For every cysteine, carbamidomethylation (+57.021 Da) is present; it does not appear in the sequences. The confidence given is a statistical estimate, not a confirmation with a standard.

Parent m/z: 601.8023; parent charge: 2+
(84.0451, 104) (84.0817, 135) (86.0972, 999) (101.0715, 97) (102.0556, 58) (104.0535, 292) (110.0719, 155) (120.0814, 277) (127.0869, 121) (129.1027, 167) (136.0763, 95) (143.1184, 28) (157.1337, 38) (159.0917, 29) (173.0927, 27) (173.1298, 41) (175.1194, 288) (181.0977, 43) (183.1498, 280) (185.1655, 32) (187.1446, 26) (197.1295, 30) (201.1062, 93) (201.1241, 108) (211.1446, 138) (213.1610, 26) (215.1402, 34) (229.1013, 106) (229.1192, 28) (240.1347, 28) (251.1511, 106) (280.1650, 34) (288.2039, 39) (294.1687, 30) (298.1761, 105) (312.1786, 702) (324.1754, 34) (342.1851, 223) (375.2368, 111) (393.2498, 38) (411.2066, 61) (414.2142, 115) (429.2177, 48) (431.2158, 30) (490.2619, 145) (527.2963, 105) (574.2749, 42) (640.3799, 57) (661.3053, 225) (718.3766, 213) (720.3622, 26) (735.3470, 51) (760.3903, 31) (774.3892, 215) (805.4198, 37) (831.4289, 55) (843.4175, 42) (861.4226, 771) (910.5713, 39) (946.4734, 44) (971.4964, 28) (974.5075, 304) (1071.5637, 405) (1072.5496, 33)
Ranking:
  MPISLSFDHR (very high, 99%)
Chemical formula: C53H83N15O15S
Calculated mass: 1201.5914 Da
Matched intensity: 71%
Backbone bonds with an ion: 8 of 9
Neutral mass: 1201.590 Da
Cleavage: one end was not made by the enzyme
Order not fixed by the main ion series: F7-D8
Marked peaks: 86.0972 (immonium L/I) | 861.4226 (y7) | 312.1786 (y2) | 1071.5637 (y9) | 974.5075 (y8) | 104.0535 (immonium M) | 175.1194 (y1) | 183.1498 (internal PI-CO) | 120.0814 (immonium F) | 661.3053 (y5) | 342.1851 (b3) | 774.3892 (y6) | 110.0719 (immonium H) | 211.1446 (internal PI) | 201.1241 (internal IS) | 229.1013 (b2) | 298.1761 (internal PIS) | 201.1062 (a2) | 411.2066 (b4-H2O) | 429.2177 (b4) | 574.2749 (y4) | 843.4175 (y7-H2O) | 173.1298 (internal IS-CO) | 280.1650 (internal PIS-H2O) | 324.1754 (b3-H2O) | 294.1687 (y2-H2O) | 431.2158 (y7++)

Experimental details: Sample from Enterobacter cloacae. Experimental condition: strain: ATCC 23355; material: cell lysate; extract: streptavidin enrichment of click-labelled proteins. Digestion: trypsin. These spectra were measured on Q Exactive Plus. Charge deconvolution was applied to those fragments whose charge was readable.